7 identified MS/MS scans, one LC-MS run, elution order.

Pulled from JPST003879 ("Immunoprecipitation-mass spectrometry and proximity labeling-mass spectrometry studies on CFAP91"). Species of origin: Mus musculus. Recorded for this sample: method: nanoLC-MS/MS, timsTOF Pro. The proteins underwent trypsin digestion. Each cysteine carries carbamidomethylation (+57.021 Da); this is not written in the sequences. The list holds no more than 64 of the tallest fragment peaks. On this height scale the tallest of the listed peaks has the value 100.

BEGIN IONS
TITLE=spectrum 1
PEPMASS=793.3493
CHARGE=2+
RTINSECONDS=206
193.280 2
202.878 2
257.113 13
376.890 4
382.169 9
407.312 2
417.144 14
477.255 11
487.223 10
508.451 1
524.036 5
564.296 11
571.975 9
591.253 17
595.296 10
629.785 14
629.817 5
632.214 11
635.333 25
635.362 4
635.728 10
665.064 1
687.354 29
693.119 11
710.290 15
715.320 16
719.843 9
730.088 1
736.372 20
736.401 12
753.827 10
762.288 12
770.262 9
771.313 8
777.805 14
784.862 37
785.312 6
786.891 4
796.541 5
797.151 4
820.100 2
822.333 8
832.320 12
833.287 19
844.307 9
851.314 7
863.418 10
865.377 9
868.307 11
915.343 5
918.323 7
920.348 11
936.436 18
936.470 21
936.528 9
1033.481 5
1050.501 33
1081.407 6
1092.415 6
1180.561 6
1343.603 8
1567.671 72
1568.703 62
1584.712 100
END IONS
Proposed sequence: QDYENAETASTQTK (confidence 90%)
Fragment matches: y(5) (564.296) | y(6) (635.333) | y(10) (1050.501) | y(10)-NH3 (1033.481) | b(7)-NH3 (833.287) | b(10)-NH3 (1092.415)

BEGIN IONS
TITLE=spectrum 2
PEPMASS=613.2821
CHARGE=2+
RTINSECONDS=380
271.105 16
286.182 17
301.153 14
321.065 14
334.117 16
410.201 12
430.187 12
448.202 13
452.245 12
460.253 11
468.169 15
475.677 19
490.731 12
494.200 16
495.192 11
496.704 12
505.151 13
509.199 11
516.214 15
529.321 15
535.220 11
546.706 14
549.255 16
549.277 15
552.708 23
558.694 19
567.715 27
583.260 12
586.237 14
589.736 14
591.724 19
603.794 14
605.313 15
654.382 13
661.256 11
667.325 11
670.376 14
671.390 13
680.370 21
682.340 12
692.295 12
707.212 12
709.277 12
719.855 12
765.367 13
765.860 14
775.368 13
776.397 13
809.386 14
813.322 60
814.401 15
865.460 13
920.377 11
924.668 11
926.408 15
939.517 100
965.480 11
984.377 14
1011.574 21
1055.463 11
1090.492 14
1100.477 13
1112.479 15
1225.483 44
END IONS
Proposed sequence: LGELYDSEGDK (confidence 90%)
Fragment matches: y(4) (448.202) | y(7) (813.322) | y(8) (926.408) | y(9) (1055.463) | y(10) (1112.479) | y(3)-H2O (301.153) | y(4)-H2O (430.187)

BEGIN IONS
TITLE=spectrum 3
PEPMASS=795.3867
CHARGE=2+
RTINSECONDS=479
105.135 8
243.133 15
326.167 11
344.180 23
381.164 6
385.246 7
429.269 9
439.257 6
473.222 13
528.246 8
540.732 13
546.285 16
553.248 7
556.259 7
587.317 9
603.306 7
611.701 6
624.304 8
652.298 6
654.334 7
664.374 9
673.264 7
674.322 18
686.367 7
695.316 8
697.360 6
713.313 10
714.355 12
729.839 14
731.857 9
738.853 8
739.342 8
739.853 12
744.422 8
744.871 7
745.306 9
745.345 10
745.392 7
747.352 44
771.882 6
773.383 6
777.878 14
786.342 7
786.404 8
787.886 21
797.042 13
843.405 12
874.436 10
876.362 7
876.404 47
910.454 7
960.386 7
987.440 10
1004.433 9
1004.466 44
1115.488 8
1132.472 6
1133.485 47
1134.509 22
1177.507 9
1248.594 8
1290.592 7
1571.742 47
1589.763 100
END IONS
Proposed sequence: LETLEQENSELER (confidence 99%)
Fragment matches: y(4) (546.285) | y(6) (747.352) | y(7) (876.404) | y(8) (1004.466) | y(9) (1133.485) | y(11)++ (674.322) | y(12)++ (738.853) | b(2) (243.133) | b(3) (344.180) | b(6) (714.355) | b(7) (843.405) | y(8)-NH3 (987.440) | y(9)-H2O (1115.488) | y(12)-H2O++ (729.839) | b(3)-H2O (326.167) | b(4)-H2O (439.257) | a(6) (686.367) | prec (1589.763) | internal ETLE (473.222)

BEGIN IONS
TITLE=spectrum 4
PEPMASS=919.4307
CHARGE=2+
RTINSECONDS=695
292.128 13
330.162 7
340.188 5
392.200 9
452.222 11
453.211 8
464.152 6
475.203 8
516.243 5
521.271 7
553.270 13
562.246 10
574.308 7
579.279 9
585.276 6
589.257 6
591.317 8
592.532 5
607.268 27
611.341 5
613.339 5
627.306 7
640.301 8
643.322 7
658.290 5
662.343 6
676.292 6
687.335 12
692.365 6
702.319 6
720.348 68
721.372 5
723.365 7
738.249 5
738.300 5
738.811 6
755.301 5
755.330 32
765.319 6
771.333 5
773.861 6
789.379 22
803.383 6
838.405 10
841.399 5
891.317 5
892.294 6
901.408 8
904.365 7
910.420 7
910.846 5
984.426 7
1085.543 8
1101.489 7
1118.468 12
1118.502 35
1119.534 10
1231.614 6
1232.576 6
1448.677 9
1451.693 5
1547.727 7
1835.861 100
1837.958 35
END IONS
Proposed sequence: YQVSEISIYDSTNYR (confidence 99%)
Fragment matches: y(3) (452.222) | y(4) (553.270) | y(5) (640.301) | y(6) (755.330) | y(8)++ (516.243) | y(9) (1118.502) | y(13)++ (773.861) | b(2) (292.128) | b(5) (607.268) | b(6) (720.348) | y(6)-NH3 (738.300) | y(9)-NH3 (1101.489) | b(5)-H2O (589.257) | b(7)-H2O (789.379) | prec-H2O++ (910.420) | internal SEI (330.162)

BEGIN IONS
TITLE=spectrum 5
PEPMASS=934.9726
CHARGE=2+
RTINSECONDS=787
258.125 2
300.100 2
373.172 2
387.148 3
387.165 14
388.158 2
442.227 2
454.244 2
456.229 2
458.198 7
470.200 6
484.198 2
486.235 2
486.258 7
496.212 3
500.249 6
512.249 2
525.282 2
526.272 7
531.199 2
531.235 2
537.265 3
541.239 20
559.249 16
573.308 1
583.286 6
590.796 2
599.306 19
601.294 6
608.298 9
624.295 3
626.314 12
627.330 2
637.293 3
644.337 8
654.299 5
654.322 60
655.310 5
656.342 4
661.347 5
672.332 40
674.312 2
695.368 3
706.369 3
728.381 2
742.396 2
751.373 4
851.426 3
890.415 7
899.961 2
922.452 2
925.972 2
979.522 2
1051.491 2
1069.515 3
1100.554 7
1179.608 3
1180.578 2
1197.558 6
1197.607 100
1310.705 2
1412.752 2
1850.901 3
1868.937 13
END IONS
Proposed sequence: AWEATLPPLNDSVQAEK (confidence 99%)
Fragment matches: y(6) (661.347) | y(8) (890.415) | y(10) (1100.554) | y(11) (1197.607) | y(11)++ (599.306) | y(12) (1310.705) | y(13)++ (706.369) | b(2) (258.125) | b(3) (387.165) | b(4) (458.198) | b(5) (559.249) | b(6) (672.332) | b(9) (979.522) | y(11)-H2O (1179.608) | y(11)-NH3 (1180.578) | y(11)-NH3++ (590.796) | b(5)-H2O (541.239) | b(6)-H2O (654.322) | b(7)-H2O (751.373) | a(6) (644.337) | prec-H2O++ (925.972) | prec (1868.937) | internal PPLND (537.265) | internal PPLNDS (624.295) | internal PLNDSV (626.314)

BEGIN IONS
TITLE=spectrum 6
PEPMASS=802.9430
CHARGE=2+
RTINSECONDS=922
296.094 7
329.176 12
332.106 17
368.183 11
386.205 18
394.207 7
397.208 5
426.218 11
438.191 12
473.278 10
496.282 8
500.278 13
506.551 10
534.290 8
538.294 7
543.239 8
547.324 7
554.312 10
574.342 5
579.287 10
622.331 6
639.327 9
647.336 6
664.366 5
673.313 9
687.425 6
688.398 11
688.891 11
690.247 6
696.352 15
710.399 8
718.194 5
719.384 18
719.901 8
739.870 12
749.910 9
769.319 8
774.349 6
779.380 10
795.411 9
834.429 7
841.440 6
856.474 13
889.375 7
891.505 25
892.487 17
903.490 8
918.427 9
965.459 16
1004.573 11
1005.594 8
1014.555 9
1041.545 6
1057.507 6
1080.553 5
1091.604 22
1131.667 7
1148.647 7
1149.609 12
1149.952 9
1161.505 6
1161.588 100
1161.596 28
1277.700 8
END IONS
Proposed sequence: ASAVQGSIGFLASLQR (confidence 90%)
Fragment matches: y(5) (574.342) | y(6) (687.425) | y(8) (891.505) | y(9) (1004.573) | y(10) (1091.604) | y(11) (1148.647) | y(13)++ (688.398) | b(4) (329.176)

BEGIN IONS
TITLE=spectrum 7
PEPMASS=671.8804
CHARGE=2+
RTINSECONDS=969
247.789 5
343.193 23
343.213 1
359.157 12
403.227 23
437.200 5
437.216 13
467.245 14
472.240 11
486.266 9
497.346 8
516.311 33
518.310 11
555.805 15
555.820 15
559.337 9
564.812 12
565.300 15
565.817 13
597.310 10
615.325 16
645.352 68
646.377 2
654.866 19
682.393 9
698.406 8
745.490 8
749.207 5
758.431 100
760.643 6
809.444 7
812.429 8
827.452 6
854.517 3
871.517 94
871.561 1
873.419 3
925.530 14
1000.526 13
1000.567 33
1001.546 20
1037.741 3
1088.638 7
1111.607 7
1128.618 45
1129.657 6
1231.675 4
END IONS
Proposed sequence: LTQEILELIDR (confidence 99%)
Fragment matches: y(3) (403.227) | y(4) (516.311) | y(5) (645.352) | y(6) (758.431) | y(7) (871.517) | y(8) (1000.567) | y(9) (1128.618) | y(9)++ (564.812) | y(10)++ (615.325) | b(3) (343.193) | b(4) (472.240) | b(6) (698.406) | b(7) (827.452) | y(9)-NH3 (1111.607) | y(9)-H2O++ (555.805) | b(7)-H2O (809.444)